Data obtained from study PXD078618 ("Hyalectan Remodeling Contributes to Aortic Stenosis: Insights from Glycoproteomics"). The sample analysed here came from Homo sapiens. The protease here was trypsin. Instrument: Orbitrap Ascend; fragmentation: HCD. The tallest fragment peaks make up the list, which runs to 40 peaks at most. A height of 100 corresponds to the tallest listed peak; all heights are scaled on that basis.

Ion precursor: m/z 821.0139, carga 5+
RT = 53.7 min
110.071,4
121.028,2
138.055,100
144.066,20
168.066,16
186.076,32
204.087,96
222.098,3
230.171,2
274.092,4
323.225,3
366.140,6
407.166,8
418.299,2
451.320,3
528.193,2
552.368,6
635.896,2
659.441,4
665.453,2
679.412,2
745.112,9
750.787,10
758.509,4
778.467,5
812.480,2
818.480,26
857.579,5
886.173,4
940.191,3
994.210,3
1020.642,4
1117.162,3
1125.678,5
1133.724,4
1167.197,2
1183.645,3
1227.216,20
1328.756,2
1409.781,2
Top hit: (tmtpro)-LLQVVYLHSNNITK(tmtpro) with an N-glycan of about 1851 Da, composition not settled
Confidence: 90%
Peak assignments:
138.06 → HexNAc fragment
204.09 → HexNAc
186.08 → HexNAc-H2O
818.48 → Y1(3+)
1227.22 → Y1(2+)
144.07 → HexNAc fragment
168.07 → HexNAc-2H2O
750.79 → Y0(3+)
552.37 → y2
366.14 → HexHexNAc
1125.68 → Y0(2+)
857.58 → b5
758.51 → b4
886.17 → Y2(3+)
1133.72 → b7
1020.64 → b6
659.44 → b3
110.07 → Imm-H
451.32 → y1
940.19 → Y3(3+)
994.21 → Y4(3+)
635.90 → b8(2+)
418.30 → b1
1328.76 → Y2(2+)
679.41 → b9(2+)
528.19 → Hex2HexNAc
665.45 → y3
1409.78 → Y3(2+)